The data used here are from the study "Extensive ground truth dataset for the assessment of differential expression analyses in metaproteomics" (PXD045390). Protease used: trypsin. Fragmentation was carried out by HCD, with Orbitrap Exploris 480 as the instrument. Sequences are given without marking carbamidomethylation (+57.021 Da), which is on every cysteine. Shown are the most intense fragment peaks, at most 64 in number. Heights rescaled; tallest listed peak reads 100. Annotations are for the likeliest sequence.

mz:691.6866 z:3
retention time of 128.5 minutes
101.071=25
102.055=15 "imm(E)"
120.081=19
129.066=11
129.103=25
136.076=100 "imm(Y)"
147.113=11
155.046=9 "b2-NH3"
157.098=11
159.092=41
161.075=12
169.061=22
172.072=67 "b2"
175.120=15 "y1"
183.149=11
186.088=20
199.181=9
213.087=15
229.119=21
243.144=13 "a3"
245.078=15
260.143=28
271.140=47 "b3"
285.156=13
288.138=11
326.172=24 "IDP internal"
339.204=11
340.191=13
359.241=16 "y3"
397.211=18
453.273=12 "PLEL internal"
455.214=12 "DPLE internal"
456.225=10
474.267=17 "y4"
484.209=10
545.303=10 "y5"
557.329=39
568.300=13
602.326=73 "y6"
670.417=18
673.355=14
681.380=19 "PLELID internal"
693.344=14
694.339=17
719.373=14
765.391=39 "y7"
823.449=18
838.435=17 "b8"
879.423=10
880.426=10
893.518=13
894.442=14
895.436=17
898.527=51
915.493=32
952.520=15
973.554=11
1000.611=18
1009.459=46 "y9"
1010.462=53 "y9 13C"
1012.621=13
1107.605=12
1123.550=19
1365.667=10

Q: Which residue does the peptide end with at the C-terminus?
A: The residue is arginine (R).

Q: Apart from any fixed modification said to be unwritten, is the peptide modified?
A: No, none.

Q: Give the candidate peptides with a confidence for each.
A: GNVIDPLELIDEYGADALR (secure, 99%)

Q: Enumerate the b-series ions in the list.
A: b2, b3 and b8.